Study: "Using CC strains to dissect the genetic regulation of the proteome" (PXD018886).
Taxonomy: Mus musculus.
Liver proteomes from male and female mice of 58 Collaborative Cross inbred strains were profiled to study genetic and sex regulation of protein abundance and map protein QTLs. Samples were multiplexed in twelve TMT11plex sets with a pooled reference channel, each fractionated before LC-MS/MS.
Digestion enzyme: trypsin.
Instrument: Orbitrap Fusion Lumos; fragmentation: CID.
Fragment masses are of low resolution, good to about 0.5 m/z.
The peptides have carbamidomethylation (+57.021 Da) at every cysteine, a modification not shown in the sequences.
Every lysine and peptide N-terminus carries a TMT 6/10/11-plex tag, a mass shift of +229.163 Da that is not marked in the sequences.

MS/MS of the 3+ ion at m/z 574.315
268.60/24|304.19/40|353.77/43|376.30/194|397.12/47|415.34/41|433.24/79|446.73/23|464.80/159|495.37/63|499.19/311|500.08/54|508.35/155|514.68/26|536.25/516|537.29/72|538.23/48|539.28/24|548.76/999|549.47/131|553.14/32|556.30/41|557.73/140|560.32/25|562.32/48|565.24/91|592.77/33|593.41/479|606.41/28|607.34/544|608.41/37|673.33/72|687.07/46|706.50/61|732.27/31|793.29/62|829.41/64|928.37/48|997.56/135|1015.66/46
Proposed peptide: DMFQLHIACK
Match confidence: 90%
Modifications: only the fixed ones; Chemical formula: C71[13C]8H127N17[15N]2O19S2; Calculated mass: 1719.9206 Da; Matched intensity: 60%; Bonds covered: 3 of 9; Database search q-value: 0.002; Source protein: Phosphatidylinositol-3,5-bisphosphate 3-phosphatase MTMR4 (Mtmr4, Q91XS1); Residues: 83-92; Neutral mass: 1719.923 Da; Residues the ladder does not order: D1-I7
Interpreted peaks: 304.19 -> y3++, 376.30 -> y1, 536.25 -> y2, 537.29 -> y2 isotope, 548.76 -> b7-H2O++, 557.73 -> b7++, 593.41 -> b8++, 607.34 -> y3, 608.41 -> y3 isotope, 673.33 -> b9++